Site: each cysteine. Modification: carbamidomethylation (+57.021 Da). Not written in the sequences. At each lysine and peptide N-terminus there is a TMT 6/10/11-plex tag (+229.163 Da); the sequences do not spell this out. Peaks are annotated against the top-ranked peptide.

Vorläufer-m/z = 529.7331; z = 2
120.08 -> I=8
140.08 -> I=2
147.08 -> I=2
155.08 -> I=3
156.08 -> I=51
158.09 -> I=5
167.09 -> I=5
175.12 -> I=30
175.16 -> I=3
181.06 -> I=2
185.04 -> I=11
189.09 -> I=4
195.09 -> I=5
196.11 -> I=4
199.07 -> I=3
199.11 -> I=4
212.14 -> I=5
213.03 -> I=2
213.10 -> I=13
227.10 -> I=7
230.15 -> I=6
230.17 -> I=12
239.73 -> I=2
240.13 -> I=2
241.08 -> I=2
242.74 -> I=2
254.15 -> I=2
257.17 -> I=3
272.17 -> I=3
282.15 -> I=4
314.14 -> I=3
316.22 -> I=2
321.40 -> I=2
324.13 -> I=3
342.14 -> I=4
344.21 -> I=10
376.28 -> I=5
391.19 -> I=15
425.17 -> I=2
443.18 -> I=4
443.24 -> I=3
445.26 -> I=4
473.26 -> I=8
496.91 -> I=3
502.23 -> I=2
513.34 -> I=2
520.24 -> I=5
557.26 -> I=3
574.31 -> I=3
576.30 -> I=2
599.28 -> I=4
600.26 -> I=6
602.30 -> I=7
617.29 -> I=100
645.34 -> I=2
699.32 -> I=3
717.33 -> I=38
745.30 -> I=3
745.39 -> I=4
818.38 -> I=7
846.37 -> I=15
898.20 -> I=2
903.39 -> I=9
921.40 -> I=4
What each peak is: {"156.08": "y1", "213.10": "y2", "342.14": "y3", "344.21": "b1", "473.26": "b2", "602.30": "b3", "717.33": "b4", "846.37": "b5", "903.39": "b6", "195.09": "y2-H2O", "324.13": "y3-H2O", "699.32": "b4-H2O", "316.22": "a1", "445.26": "a2", "574.31": "a3", "818.38": "a5", "230.17": "cleaved tag"}
Best match: NEEDEGH (0.99)
Mods: only the fixed ones | Elemental formula: C39[13C]4H64N11[15N]O19 | Calculated mass: 1057.4515 Da | Cleavages seen: 6 of 6 | Taxon: Homo sapiens | Cleavage: one end was not made by the enzyme | Residues the ladder does not order: none

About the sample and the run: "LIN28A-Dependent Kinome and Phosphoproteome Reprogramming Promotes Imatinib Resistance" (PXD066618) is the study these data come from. The sample was taken from Homo sapiens. Experimental condition: material: cells; medium: IMDM with GlutaMAX and 10% fetal bovine serum; extract: pSer/pThr phosphopeptides (Ti4+-IMAC). The protein sample was treated with trypsin for digestion. Precursors were fragmented using HCD; instrument: Q Exactive Plus.